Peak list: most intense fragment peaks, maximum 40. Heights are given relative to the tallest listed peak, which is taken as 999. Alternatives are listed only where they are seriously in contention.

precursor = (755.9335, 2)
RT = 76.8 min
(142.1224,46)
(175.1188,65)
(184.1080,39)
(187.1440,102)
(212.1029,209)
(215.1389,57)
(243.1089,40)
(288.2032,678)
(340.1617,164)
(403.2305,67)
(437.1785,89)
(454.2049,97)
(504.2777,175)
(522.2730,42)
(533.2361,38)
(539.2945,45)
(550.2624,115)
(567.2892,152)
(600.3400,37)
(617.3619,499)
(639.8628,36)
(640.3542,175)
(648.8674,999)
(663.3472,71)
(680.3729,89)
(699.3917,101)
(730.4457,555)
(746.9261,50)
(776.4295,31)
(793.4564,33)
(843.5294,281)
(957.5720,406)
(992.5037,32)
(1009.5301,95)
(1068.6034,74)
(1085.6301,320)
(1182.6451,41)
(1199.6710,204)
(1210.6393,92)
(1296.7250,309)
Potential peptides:
  LTPNQNLILTDIR (confidence 0.70)
  LTPNQNIILTDIR (confidence 0.30)
I/L variants: identical fragment masses.
Precursor neutral mass: 1509.852 Da
Explained peaks for the leading candidate: 175.1188 [y1] | 184.1080 [internal PN-CO] | 187.1440 [a2] | 212.1029 [internal PN] | 215.1389 [b2] | 243.1089 [internal NQ] | 288.2032 [y2] | 340.1617 [internal PNQ] | 403.2305 [y3] | 454.2049 [internal PNQN] | 504.2777 [y4] | 567.2892 [internal PNQNL] | 600.3400 [y10^2+] | 617.3619 [y5] | 639.8628 [y11-H2O^2+] | 640.3542 [y11-NH3^2+] | 648.8674 [y11^2+] | 680.3729 [internal PNQNLI] | 699.3917 [y12^2+] | 730.4457 [y6] | 746.9261 [precursor-H2O^2+] | 843.5294 [y7] | 957.5720 [y8] | 1068.6034 [y9-NH3] | 1085.6301 [y9] | 1182.6451 [y10-NH3] | 1199.6710 [y10] | 1296.7250 [y11]

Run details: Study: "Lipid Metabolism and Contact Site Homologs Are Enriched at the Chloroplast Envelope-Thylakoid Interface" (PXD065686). The sample originates from Lathyrus oleraceus. The sample: material: chloroplast membrane fraction; extract: sucrose gradient membrane fraction, in-gel tryptic digest. The proteins had been digested by trypsin. The spectra were recorded on Orbitrap Eclipse.